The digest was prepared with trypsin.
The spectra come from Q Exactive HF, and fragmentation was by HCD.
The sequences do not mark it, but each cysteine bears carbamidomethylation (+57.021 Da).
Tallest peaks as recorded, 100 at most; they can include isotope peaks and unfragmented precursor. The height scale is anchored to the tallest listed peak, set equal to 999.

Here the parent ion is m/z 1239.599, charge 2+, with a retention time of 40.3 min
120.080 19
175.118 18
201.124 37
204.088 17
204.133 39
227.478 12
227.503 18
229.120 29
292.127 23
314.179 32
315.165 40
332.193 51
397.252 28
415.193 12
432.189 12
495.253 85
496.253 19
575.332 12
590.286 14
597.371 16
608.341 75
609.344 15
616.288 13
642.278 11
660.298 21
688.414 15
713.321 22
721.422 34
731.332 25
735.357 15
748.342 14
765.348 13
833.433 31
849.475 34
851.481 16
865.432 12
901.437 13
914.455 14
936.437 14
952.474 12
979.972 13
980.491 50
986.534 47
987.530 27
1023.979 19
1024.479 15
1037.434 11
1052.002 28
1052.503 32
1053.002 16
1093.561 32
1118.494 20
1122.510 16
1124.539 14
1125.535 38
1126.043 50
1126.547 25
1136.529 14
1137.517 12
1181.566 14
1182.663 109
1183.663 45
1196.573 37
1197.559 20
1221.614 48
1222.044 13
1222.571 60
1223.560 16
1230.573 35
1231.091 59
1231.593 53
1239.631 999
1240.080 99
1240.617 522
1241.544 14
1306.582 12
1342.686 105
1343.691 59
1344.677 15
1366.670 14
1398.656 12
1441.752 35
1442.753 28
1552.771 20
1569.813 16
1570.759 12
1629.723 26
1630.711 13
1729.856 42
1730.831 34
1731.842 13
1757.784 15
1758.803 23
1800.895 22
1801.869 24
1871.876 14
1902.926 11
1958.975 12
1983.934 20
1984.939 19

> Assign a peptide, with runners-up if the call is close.
EVFGSGTACQVCPVHQILYQGK
ID confidence: 99%

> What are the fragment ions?
- y(10), 1182.66
- y(11), 1342.69
- y(4), 495.25
- y(5), 608.34
- precursor-NH3^2+, 1231.09
- y(11) 13C, 1343.69
- precursor-NH3^2+ 13C, 1231.59
- y(3), 332.19
- y(20)^2+ 13C, 1126.04
- y(8), 986.53
- y(10) 13C, 1183.66
- y(14), 1729.86
- y(3)-NH3, 315.17
- y(2), 204.13
- y(20)^2+, 1125.54
- a(2), 201.12
- y(12), 1441.75
- precursor-H2O^2+, 1230.57
- y(6), 721.42
- y(7), 849.48
- y(19)^2+ 13C, 1052.50
- y(3)-H2O, 314.18
- b(2), 229.12
- y(12) 13C, 1442.75
- y(19)^2+, 1052.00
- y(8) 13C, 987.53
- b(15), 1629.72
- y(20)^2+ 13C2, 1126.55
- b(8)-H2O, 731.33
- int. YQ, 292.13
- y(15), 1800.90
- b(7)-H2O, 660.30
- b(11)-H2O, 1118.49
- b(18), 1983.93
- y(13)-NH3, 1552.77
- immonium F, 120.08
- b(18) 13C, 1984.94
- y(4) 13C, 496.25
- y(13), 1569.81
- y(19)^2+ 13C2, 1053.00
- y(5) 13C, 609.34
- b(16), 1757.78
- int. PVHQIL, 688.41
- y(17)^2+, 979.97
- y(17), 1958.98
- y(14)^2+, 865.43
- int. PVHQI, 575.33
- b(4)-H2O, 415.19
- b(10), 1037.43

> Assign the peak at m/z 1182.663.
That's y(10) at m/z 1182.663, in other words the last 10 residues (PVHQILYQGK), charge 1+.